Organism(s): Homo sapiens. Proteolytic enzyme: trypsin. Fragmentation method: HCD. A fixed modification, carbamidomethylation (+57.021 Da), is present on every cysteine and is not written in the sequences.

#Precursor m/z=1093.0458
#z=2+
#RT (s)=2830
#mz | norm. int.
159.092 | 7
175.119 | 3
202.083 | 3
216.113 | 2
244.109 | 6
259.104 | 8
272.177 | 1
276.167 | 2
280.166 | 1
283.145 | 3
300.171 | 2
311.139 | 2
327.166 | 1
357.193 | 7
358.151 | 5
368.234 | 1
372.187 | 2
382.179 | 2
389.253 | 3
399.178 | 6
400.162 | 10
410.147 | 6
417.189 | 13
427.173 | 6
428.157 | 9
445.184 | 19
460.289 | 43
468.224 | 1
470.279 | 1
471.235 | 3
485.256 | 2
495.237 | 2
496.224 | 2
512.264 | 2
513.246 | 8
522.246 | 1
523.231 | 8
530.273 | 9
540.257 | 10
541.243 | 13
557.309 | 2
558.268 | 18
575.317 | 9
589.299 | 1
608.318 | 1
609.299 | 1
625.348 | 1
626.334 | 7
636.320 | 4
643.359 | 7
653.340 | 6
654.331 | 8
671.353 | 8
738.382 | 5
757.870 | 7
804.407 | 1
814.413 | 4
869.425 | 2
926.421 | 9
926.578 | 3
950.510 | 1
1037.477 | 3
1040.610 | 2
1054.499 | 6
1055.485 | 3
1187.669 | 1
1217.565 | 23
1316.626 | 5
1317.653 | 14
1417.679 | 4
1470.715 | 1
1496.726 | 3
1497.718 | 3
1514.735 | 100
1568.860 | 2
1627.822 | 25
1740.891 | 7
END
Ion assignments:
- 1514.735: y13+
- 460.289: y4+
- 1627.822: y14+
- 1217.565: y10+
- 445.184: b4+
- 558.268: b5+
- 417.189: a4+
- 541.243: b5-NH3+
- 540.257: b5-H2O+
- 530.273: a5+
- 428.157: b4-NH3+
- 575.317: y5+
- 671.353: b6+
- 259.104: b3+
- 654.331: b6-NH3+
- 1740.891: y15+
- 643.359: a6+
- 357.193: int GWI
- 757.870: y13++
- 159.092: imm W
- 427.173: b4-H2O+
- 653.340: b6-H2O+
- 1054.499: y9+
- 244.109: int GW
- 738.382: y6+
- 358.151: int NGW
- 1316.626: y11+
- 814.413: y14++
- 1417.679: y12+
- 202.083: b2+
- 1497.718: y13-NH3+
- 389.253: y3+
- 471.235: int NGWI
- 175.119: y1+
- 1496.726: y13-H2O+
- 1037.477: y9-NH3+
- 276.167: y2+
- 557.309: y5-H2O+
- 869.425: y7+
- 216.113: int GW-CO
- 300.171: int WI
- 272.177: int WI-CO
- 470.279: int GWIL
- 589.299: int PTVYQ
- 950.510: b9-H2O+
Peptide candidates:
  SNGWILPTVYQGMYN(+0.98)AITR | almost certain
Chemical formula: C99H149N25O29S
Calculated mass: 2184.0674 Da
Mass error: +4.4 ppm
Share of listed intensity explained: 79%
Protein: Aldo-keto reductase family 7 member A3 (AKR7A3, O95154)
Organism: Homo sapiens
Order not shown by the fragments: S1-N2, Q11-G12